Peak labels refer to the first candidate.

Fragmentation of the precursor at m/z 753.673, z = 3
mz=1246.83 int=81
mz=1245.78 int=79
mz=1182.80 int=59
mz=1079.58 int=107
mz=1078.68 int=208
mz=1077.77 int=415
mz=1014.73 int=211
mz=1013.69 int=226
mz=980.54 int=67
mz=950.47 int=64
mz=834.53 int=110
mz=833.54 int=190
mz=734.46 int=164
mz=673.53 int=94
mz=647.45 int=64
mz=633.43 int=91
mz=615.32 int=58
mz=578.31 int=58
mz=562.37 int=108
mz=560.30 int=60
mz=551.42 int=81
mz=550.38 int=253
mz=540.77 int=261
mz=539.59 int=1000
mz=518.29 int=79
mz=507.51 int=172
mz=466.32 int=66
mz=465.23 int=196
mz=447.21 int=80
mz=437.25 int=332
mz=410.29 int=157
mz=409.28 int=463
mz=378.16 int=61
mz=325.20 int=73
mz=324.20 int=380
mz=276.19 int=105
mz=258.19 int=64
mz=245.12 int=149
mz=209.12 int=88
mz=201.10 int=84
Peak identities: 276.19 -> y2+ +EK | 518.29 -> y4+ +LE | 647.45 -> y5+ +E | 734.46 -> y6+ +S | 833.54 -> y7+ +V | 980.54 -> y8+ +M(+15.99) | 1077.77 -> y9+ +P | 539.59 -> y9++ | 1245.78 -> y11+ +PA | 209.12 -> b2+ +(-17.03)-QP | 324.20 -> b3+ +D | 437.25 -> b4+ +L | 550.38 -> b5+ +L | 258.19 -> y2-H2O+ | 409.28 -> a4+ | 551.42 -> b5+ 13C | 834.53 -> y7+ 13C | 1078.68 -> y9+ 13C
Rank 1: (-17.03)-QPDLLSM(+15.99)DDPAPM(+15.99)VSELEEK [99%]
Chemical formula: C95H151N21O38S2
Monoisotopic mass: 2257.9970 Da
Matched intensity: 62%
Bond coverage: 12 of 19
Observed mass: 2257.997 Da

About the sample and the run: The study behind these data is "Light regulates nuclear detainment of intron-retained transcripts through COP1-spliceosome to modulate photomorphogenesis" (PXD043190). The origin of the sample is Arabidopsis thaliana. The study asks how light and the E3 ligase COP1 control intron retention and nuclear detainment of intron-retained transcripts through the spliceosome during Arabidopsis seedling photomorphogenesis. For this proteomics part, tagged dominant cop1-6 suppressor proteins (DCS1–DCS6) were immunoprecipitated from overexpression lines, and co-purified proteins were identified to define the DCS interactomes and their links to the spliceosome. Conditions of this sample: genotype: DCS4 overexpression (Flag tag); treatment: immunoprecipitation bait DCS4 (Flag tag). Proteins were subjected to digestion with trypsin. Fragmentation: HCD; instrument: Orbitrap Fusion. The fragment scans are low resolution (about ±0.5 m/z).